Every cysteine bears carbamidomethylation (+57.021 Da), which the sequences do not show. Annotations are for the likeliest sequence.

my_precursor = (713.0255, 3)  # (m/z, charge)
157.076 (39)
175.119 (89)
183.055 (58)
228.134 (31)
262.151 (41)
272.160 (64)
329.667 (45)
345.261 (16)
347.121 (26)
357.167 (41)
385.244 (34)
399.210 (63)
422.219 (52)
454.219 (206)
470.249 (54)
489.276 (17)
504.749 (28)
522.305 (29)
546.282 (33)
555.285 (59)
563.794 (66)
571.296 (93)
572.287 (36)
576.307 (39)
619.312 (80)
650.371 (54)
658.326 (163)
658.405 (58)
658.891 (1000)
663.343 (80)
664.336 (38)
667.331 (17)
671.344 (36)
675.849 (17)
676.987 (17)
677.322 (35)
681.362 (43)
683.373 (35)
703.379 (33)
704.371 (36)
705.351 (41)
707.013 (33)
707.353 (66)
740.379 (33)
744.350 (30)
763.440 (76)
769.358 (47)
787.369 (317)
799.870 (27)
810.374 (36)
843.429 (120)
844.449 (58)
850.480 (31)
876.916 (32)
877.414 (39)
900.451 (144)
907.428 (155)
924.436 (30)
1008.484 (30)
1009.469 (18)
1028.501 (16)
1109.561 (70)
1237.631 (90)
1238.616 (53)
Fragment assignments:
175.119,y_1 +R
262.151,y_2 +S
399.210,y_3 +H
470.249,y_4 +A
571.296,y_5 +T
658.326,y_6 +S
329.667,y_6(2+)
787.369,y_7 +E
900.451,y_8 +L
1028.501,y_9 +Q
744.350,y_14(2+)
876.916,y_16(2+) +HQ
272.160,b_2 +(ac)-TK
385.244,b_3 +L
522.305,b_4 +H
650.371,b_5 +Q
763.440,b_6 +L
850.480,b_7 +S
1109.561,b_10 +GSD
555.285,b_10(2+)
1237.631,b_11 +Q
619.312,b_11(2+)
675.849,b_12(2+) +L
740.379,b_13(2+) +E
769.358,y_7-H2O
799.870,y_15-NH3(2+)
546.282,b_10-H2O(2+)
667.331,b_12-NH3(2+)
707.013,precursor-H2O(3+)
707.353,precursor-NH3(3+)
347.121,internal SGSD
877.414,y_16(2+) isotope
Top candidate: (ac)-TKLHQLSGSDQLESTAHSR
P(correct): 0.99
Modifications: acetylation on the N-terminus
Elemental formula: C88H145N29O33
Monoisotopic mass: 2136.0560 Da
Protein's organism: Homo sapiens
Measured neutral mass: 2136.055 Da
Order not fixed by the main ion series: T1-K2, G8-D10

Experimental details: Source organism: Homo sapiens. Digest: trypsin. The technique used to fragment the peptides was HCD.